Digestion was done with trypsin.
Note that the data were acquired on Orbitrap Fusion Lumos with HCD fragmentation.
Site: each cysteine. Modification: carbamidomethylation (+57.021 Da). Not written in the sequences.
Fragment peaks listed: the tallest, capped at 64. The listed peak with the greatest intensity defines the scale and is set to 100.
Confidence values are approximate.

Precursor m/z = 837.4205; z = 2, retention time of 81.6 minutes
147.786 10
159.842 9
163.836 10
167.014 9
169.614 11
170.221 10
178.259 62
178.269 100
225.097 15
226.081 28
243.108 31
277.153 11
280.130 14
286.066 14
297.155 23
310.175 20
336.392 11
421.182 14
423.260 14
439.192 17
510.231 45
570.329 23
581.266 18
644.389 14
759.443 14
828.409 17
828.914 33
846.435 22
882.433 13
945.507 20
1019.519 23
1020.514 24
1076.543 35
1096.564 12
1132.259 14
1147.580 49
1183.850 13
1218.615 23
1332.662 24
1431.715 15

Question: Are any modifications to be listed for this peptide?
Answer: No, none to report.

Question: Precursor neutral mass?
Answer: M = (m/z − 1.00728) × 2 = 1672.826 Da.

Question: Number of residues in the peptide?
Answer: It has 14 residues.

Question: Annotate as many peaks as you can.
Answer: y2 at 310.175, y3 at 423.260, y4 at 570.329, y6 at 846.435, y7 at 945.507, y8 at 1076.543, y9 at 1147.580, y10 at 1218.615, y11 at 1332.662, y12 at 1431.715, b2 at 243.108, b8 at 828.409, b2-H2O at 225.097, b2-NH3 at 226.081, b4-NH3 at 439.192, b5-NH3 at 510.231, b6-NH3 at 581.266, prec-NH3^2+ at 828.914, internal LY at 277.153

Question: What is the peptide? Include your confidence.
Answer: QNVNAAMVFEFLYK
Confidence in the match: 99%

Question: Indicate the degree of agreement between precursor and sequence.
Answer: The deviation from the calculated m/z of 837.4214 is -1.1 ppm.

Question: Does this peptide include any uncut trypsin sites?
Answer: Zero.

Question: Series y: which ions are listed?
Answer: y2, y3, y4, y6, y7, y8, y9, y10, y11 and y12.